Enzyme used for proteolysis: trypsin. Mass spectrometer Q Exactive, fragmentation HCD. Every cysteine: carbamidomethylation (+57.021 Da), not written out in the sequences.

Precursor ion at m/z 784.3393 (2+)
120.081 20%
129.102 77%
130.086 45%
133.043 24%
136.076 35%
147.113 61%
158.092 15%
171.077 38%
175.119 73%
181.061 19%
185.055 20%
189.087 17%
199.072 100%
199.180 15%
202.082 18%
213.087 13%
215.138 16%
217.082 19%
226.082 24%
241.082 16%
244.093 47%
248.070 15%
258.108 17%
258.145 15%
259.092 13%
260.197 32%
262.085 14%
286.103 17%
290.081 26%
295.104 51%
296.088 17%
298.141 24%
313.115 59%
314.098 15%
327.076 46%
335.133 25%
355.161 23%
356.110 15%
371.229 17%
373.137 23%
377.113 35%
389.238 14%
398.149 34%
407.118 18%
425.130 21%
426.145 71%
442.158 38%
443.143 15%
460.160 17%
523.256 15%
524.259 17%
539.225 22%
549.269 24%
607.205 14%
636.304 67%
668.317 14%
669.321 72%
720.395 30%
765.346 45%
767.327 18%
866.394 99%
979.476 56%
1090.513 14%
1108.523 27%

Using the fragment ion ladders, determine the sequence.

At charge 2+, a precursor m/z of 784.3393 gives a neutral mass of 1566.664 Da.

Stepping through the y ions from the C-terminus, beginning from water plus a proton (19.018):
y1 147.113: +128.095 = K
y2 260.197: +113.084 = L/I
y3 389.238: +129.041 = E
y4 549.269: +160.031 = C(+57.02)
y5 636.304: +87.035 = S
y6 765.346: +129.042 = E
y7 866.394: +101.048 = T
y8 979.476: +113.082 = L/I
y9 1108.523: +129.047 = E
From the final y ion to the full peptide (MH+): 459.15 = a gap (residues unknown)

Combined: [459.15]ELTESCELK. These steps give only the mass of each gap. L = Leu or Ile.

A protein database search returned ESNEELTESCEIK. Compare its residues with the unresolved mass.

Gap 459.15 -> ESNE (459.160)
The whole peptide comes to 1566.672 Da, against 1566.664 measured.

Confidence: 90%
Ion assignments: 129.102: y1-H2O, 130.086: y1-NH3, 133.043: immonium C(cam), 147.113: y1, 189.087: a2, 199.072: b2-H2O, 217.082: b2, 260.197: y2, 313.115: b3-H2O, 314.098: b3-NH3, 371.229: y3-H2O, 373.137: internal NEE, 377.113: internal ESC, 389.238: y3, 442.158: b4-H2O, 443.143: b4-NH3, 549.269: y4, 636.304: y5, 765.346: y6, 866.394: y7, 979.476: y8, 1090.513: y9-H2O, 1108.523: y9